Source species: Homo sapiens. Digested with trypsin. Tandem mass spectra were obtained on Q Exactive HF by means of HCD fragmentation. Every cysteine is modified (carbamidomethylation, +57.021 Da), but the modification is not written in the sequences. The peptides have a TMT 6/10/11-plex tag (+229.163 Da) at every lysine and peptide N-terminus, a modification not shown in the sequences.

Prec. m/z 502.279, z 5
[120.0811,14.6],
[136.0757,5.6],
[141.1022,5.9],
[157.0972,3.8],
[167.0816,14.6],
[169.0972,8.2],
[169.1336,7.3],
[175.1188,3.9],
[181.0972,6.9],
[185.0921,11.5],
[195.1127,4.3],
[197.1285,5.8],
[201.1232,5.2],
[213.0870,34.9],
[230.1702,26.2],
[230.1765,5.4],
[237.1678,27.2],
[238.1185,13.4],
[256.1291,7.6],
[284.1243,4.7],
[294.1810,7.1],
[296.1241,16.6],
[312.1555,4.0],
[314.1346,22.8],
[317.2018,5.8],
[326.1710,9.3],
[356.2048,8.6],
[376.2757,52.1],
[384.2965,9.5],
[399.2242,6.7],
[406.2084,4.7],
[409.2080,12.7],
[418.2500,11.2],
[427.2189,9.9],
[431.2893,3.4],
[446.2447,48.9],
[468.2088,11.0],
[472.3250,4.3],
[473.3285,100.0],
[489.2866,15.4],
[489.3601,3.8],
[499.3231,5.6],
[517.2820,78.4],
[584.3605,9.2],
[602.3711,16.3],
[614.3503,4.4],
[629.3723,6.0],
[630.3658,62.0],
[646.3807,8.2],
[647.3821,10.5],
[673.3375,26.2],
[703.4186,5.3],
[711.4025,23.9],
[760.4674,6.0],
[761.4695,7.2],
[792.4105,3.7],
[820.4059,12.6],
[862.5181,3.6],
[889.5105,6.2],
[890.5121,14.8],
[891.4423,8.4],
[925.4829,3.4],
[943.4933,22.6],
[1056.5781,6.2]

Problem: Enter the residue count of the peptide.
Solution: Its length is 20 residues.

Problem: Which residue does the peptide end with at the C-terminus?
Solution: Lysine (K)

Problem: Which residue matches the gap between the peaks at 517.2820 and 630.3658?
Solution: The match is leucine or isoleucine (L/I): gap 113.0838, residue mass 113.0841.

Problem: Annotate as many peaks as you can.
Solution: 141.1022 int(PA-CO), 157.0972 int(PS-CO), 167.0816 int(PS-H2O), 169.0972 int(PA), 185.0921 int(PS), 213.0870 int(PD), 230.1702 tag ion, 237.1678 y2++, 238.1185 int(APS-H2O), 256.1291 int(APS), 284.1243 int(APD), 296.1241 int(PTD-H2O), 314.1346 int(PTD), 317.2018 b1, 326.1710 int(DLP), 376.2757 y1, 418.2500 a2, 427.2189 int(LPTD), 446.2447 b2, 468.2088 int(PSAPD), 473.3285 y2, 489.2866 a3, 517.2820 b3, 584.3605 y3-H2O, 602.3711 y3, 630.3658 b4, 703.4186 y4, 925.4829 b7-H2O, 943.4933 b7, 1056.5781 b8

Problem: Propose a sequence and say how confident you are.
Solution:
* SEALPTDLPAPSAPDLTEPK	very high

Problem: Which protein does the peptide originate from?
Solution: Glucosidase 2 subunit beta (PRKCSH, P14314), residues 282 to 301.

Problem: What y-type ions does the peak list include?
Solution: y1, y2, y3 and y4.